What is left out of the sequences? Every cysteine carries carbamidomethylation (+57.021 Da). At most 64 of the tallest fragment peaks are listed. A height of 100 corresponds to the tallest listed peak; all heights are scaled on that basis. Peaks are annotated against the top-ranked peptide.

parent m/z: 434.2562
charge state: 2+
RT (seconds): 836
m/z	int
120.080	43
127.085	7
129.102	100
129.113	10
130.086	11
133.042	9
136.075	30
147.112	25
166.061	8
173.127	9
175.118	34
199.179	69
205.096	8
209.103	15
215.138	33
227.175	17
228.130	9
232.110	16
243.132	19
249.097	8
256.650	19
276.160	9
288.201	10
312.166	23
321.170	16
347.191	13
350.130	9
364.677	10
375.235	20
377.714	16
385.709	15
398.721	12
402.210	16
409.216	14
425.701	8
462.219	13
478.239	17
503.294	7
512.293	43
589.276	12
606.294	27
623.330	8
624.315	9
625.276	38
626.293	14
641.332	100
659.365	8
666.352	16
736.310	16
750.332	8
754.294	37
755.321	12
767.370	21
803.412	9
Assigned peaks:
- 175.118: y1 +R
- 288.201: y2 +I
- 375.235: y3 +S
- 512.293: y4 +H
- 256.650: y4++
- 641.332: y5 +E
- 321.170: y5++
- 377.714: y6++ +I
- 227.175: b2 +LI
- 623.330: y5-H2O
- 624.315: y5-NH3
- 312.166: y5-H2O++
- 199.179: a2
- 129.113: immonium R
Plausible peptides:
* LIEHSIR: 99%
PTMs: none
Precursor error: +0.5 ppm
Intensity explained: 36%
From protein: Xpo1 domain-containing protein (tsr-1, A0A3P6NNQ0)
Position in protein: 569-575
Species: Caenorhabditis elegans
Precursor neutral mass: 866.498 Da

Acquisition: The sample was sourced from Caenorhabditis elegans. Sample details: material: embryos; treatment: heat stress (26 °C); extract: GFP-Trap immunoprecipitation. Digested with trypsin. These are HCD spectra acquired on Orbitrap Exploris 480.